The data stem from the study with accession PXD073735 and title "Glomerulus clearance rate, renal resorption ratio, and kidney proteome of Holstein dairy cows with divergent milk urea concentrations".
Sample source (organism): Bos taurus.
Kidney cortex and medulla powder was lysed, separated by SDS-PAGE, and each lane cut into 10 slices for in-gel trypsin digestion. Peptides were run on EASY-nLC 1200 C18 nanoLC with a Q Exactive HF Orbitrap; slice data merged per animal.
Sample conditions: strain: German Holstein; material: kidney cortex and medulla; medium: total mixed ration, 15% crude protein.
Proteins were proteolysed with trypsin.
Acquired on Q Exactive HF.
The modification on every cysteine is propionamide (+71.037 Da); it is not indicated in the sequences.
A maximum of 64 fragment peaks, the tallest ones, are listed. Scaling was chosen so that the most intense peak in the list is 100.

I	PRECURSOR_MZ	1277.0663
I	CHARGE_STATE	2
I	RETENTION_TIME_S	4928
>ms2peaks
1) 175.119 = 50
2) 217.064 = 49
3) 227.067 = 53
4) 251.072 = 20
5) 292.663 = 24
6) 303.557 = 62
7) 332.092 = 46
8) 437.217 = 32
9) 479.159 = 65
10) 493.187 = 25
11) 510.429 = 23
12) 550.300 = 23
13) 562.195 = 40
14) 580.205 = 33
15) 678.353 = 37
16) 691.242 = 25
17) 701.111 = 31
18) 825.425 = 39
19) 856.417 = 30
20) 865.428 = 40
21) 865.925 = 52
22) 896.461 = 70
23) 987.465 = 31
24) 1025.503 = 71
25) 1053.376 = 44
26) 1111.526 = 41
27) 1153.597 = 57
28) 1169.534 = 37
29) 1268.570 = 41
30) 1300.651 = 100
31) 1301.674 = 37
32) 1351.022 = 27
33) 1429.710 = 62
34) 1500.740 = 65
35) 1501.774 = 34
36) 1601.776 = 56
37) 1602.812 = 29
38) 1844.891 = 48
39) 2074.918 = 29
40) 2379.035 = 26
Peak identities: 175.119 [y1] | 217.064 [b1] | 332.092 [b2] | 437.217 [y3] | 479.159 [b3] | 550.300 [y4] | 562.195 [b4-H2O] | 580.205 [b4] | 678.353 [y5] | 691.242 [b5-H2O] | 825.425 [y6] | 856.417 [y14-H2O^2] | 865.428 [y14^2] | 865.925 [y14^2+i] | 896.461 [y7] | 987.465 [y16^2] | 1025.503 [y8] | 1053.376 [b8] | 1111.526 [y18^2] | 1153.597 [y9] | 1268.570 [prec-NH3^2] | 1300.651 [y10] | 1429.710 [y11] | 1500.740 [y12] | 1601.776 [y13] | 1844.891 [y15] | 2379.035 [b19]
Suggested sequence: (ac)-CDFTEDQTAEFKEAFQLFDR, probability 0.99
Elemental formula: C113H161N27O39S
Calculated mass: 2552.1166 Da
Precursor error: +0.6 ppm
Cleavages seen: 18 of 19
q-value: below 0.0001
Protein match: Myosin light polypeptide 6 (MYL6, P60661)
Species: Bos taurus
Precursor neutral mass: 2552.118 Da
Stretches of unproven order: F18-D19